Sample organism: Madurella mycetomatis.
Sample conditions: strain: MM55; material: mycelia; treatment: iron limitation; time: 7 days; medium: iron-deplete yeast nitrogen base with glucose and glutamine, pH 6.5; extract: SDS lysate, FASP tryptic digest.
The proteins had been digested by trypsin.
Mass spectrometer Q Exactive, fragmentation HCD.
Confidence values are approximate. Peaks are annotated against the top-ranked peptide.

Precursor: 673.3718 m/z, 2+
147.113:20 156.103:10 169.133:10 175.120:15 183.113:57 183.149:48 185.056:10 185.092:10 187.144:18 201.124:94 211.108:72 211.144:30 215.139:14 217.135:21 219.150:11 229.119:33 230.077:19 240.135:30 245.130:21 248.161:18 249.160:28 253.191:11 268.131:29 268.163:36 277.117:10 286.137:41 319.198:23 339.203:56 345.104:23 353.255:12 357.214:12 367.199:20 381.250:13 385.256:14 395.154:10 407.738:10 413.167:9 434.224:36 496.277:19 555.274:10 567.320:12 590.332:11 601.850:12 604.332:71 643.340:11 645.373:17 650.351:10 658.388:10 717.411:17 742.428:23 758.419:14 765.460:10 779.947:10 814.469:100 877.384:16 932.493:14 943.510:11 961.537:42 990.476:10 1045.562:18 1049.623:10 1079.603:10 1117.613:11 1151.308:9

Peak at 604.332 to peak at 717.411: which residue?
The two peaks differ by 113.079; this matches leucine or isoleucine (L/I), residue mass 113.084.

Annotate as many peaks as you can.
y1 +K (147.113), y2 +T (248.161), y3 +A (319.198), y4 +D (434.224), y6 +GI (604.332), y7 +I (717.411), y8 +P (814.469), y8++ (407.738), y9 +F (961.537), b2 +EV (229.119), b3 +G (286.137), b2-H2O (211.108), b3-H2O (268.131), b4-H2O (367.199), a2 (201.124), internal PI-CO (183.149), internal PI (211.144), internal FP-CO (217.135), internal FP (245.130), internal PIG (268.163), internal PIGI (381.250), internal PIGID (496.277)

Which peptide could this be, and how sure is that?
EVGVFPIGIDATK (99%)

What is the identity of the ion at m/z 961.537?
mz=961.537; ion=y9; description=the last 9 residues (FPIGIDATK), charge 1+

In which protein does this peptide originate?
Trehalose-phosphatase (MMYC01_201933, A0A175WCT4), residues 430 to 442.

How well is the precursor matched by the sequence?
Against the calculated m/z of 673.3717, the error is +0.1 ppm.